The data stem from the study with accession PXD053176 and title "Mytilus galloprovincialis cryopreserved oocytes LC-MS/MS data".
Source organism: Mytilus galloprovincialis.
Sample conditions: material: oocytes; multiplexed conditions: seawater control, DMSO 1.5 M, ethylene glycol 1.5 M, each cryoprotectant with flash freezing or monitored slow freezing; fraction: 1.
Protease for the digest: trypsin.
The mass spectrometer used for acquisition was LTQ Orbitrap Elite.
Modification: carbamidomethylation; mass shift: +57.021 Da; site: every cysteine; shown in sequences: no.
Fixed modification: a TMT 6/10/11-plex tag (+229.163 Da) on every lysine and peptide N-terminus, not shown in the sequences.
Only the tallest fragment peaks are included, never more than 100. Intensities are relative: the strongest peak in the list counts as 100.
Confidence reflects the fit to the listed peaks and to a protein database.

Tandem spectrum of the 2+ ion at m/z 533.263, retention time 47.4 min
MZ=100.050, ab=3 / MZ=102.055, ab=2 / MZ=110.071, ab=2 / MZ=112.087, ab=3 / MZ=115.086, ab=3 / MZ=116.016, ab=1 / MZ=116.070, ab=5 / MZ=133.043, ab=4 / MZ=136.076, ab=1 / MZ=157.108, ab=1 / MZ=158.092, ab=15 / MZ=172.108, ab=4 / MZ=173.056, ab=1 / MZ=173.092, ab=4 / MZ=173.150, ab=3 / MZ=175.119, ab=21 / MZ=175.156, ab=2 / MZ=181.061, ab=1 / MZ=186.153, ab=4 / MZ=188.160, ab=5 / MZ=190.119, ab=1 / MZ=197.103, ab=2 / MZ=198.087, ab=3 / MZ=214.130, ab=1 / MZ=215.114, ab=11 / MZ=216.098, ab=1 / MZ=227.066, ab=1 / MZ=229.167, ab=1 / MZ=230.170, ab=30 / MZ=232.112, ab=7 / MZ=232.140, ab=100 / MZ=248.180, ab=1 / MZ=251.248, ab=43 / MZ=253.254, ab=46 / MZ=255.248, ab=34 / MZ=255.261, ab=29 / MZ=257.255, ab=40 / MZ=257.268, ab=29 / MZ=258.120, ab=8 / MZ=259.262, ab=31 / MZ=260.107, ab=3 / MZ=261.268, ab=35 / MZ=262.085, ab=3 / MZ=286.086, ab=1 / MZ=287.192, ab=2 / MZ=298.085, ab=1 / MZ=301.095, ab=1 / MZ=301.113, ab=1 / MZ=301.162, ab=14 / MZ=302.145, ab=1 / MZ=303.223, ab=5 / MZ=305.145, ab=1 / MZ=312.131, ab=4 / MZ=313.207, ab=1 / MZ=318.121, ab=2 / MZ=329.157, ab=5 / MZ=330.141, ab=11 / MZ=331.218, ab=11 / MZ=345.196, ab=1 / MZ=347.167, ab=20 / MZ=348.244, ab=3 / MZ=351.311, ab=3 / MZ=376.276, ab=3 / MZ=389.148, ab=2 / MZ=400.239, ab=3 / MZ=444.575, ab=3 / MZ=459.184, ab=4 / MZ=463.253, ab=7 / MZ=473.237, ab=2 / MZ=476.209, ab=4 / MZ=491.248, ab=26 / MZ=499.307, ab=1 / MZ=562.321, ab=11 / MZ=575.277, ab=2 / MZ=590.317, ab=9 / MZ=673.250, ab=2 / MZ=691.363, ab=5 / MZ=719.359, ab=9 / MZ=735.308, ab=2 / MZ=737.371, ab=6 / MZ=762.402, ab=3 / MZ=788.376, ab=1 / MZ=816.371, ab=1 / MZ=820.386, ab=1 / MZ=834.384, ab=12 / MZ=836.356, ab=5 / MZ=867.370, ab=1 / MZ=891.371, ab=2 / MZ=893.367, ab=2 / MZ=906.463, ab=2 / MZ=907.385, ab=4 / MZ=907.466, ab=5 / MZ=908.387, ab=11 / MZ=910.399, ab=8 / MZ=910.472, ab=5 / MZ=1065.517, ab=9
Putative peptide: TCVEN(+0.98)GR
How sure: 0.99
Modifications: deamidation on N5
Formula: C39[13C]4H73N12[15N]O16S
Monoisotopic mass: 1064.5123 Da
Intensity explained: 43%
Cleavages seen: 6 of 6
Identified fragments:
102.055 imm E
112.087 imm R-17
133.043 imm C(cam)
157.108 y1-18
158.092 y1-17
175.119 y1
214.130 y2-18
215.114 y2-17
230.170 tag ion
232.140 y2
303.223 a1
329.157 y3-18
330.141 y3-17
331.218 b1
347.167 y3
389.148 CVE internal
459.184 y4-17
463.253 a2
473.237 b2-18
476.209 y4
491.248 b2
562.321 a3
575.277 y5
590.317 b3
691.363 a4
719.359 b4
735.308 y6
816.371 b5-18
834.384 b5
1065.517 prec